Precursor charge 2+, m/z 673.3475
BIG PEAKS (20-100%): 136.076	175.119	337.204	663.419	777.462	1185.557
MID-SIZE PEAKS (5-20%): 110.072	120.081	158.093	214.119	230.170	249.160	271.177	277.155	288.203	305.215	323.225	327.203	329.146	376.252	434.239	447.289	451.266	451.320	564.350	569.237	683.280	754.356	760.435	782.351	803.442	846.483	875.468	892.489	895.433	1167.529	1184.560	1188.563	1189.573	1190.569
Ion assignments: 777.46: y6 | 175.12: y1 | 136.08: imm(Y) | 663.42: y5 | 683.28: b3 | 271.18: y2-NH3 | 305.22: cleaved tag | 892.49: y7 | 782.35: b4 | 569.24: b2 | 434.24: y3-NH3 | 895.43: b5 | 277.16: int. LY | 327.20: int. NVL | 214.12: int. NV | 249.16: int. LY-CO | 158.09: y1-NH3 | 329.15: int. N(+0.98)NV | 451.27: y3 | 875.47: y7-NH3 | 760.44: y6-NH3 | 288.20: y2 | 564.35: y4 | 754.36: a4
Call: (+304.21)-C(+45.99)N(+0.98)NVLYIR - 99%
Formula: C52[13C]7H97N13[15N]2O16S2
Error: -3.7 ppm
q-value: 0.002
Protein: Small nuclear ribonucleoprotein F (SNRPF, P62306)
Precursor neutral mass: 1344.680 Da
Residues whose order the peaks leave open: none

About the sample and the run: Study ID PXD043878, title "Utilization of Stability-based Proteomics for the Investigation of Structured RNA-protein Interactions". The sample was taken from Homo sapiens. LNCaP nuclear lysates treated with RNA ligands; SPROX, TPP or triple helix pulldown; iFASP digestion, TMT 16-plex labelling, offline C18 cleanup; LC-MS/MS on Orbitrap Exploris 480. Conditions of this sample: strain: LNCaP; material: nuclear lysate. The protein sample was treated with trypsin for digestion. Precursors were fragmented using HCD; instrument: Orbitrap Exploris 480.